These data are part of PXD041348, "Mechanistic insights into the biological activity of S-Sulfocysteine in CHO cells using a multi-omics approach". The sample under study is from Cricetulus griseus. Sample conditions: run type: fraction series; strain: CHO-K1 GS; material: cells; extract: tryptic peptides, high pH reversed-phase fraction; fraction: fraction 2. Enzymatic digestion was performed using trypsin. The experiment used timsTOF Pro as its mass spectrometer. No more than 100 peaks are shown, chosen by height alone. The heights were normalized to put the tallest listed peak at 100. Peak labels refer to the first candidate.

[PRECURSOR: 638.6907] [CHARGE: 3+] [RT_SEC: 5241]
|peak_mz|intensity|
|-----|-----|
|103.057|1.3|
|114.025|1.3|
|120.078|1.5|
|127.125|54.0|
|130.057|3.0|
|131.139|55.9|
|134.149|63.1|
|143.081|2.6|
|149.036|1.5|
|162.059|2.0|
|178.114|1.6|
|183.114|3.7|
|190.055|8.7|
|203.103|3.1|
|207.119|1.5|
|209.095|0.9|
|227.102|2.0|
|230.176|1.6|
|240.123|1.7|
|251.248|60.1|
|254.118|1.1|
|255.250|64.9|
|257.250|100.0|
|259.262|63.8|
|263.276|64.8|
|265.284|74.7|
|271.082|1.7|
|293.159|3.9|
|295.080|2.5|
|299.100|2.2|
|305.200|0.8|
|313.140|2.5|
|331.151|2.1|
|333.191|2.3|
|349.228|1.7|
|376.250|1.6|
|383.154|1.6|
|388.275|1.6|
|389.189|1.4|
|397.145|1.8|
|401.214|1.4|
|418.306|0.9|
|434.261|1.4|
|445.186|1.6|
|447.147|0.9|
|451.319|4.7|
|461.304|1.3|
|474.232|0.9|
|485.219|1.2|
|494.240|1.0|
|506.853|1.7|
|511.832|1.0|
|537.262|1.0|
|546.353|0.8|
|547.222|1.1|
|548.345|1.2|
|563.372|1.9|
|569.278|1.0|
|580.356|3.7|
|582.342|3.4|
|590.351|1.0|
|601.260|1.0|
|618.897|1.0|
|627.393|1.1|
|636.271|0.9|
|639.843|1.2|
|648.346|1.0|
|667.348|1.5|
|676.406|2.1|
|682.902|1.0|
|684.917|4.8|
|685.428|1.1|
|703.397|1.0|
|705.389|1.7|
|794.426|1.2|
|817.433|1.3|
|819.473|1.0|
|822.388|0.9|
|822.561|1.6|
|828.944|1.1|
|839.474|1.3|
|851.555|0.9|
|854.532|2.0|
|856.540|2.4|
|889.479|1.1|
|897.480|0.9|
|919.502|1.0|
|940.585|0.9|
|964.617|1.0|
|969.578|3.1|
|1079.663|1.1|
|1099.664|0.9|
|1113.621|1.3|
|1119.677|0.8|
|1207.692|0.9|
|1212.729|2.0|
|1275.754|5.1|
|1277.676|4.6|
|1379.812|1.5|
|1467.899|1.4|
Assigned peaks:
451.319  y(1) +K(+304.21)
580.356  y(2) +E
563.372  y(4) 2+ +LK(+304.21)
684.917  y(6) 2+ +NE
1467.899  y(7) +V
190.055  b(1) +(+42.01)-M(+15.99)
447.147  b(3) +EQ
618.897  y(5)-H2O 2+
676.406  y(6)-NH3 2+
383.154  b(3)-CH4SO
162.059  a(1)
127.125  reporter ion
131.139  reporter ion
134.149  reporter ion
Call: (+42.01)-M(+15.99)EQVNELK(+304.21)EK(+304.21) (confidence 0.90)
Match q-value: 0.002
Neutral mass: 1913.050 Da